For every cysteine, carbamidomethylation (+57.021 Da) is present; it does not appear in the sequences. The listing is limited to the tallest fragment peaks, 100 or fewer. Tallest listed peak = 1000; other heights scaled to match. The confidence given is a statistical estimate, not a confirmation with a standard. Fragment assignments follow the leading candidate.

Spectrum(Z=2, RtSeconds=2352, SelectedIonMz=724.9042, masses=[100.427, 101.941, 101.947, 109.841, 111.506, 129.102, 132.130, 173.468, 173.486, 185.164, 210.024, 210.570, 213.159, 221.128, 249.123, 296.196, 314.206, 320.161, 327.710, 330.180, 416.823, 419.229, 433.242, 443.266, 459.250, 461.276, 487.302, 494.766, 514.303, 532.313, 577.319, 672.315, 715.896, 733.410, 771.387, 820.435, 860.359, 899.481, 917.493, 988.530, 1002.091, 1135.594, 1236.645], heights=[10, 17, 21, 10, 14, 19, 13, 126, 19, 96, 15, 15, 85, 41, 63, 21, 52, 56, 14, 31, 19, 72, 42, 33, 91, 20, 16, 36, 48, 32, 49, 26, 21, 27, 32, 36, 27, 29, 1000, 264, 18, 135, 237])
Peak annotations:
ion	m/z
y9	917.49
y10	988.53
y12	1236.65
y11	1135.59
a2	185.16
y9^2	459.25
b2	213.16
int(VTFA)	419.23
int(TF)	249.12
int(TFA)	320.16
b3	314.21
y5	577.32
b5-H2O	514.30
int(TF-CO)	221.13
y10^2	494.77
y8	820.44
b4-H2O	443.27
b5	532.31
y9-H2O	899.48
y7	733.41
p-H2O^2	715.90
b3-H2O	296.20
b4	461.28
y1-H2O	129.10
Best match: IVTFAPSGVTTEVK (firm, 99%)
Formula: C66H109N15O21
Measured neutral mass: 1447.794 Da
Cleavage: one end was not made by the enzyme
Order not shown by the fragments: I1-V2, G8-V9, T10-K14

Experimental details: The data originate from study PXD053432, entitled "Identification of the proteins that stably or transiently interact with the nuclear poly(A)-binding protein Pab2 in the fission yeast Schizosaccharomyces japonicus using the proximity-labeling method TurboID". Organism(s): Schizosaccharomyces japonicus. Sample conditions: material: vegetative cells; genotype: Pab2-TurboID fusion; treatment: bait: Pab2-TurboID proximity labeling; extract: streptavidin enrichment of biotinylated proteins. Cleaved with trypsin. Fragmentation by HCD; spectra measured on Orbitrap Fusion.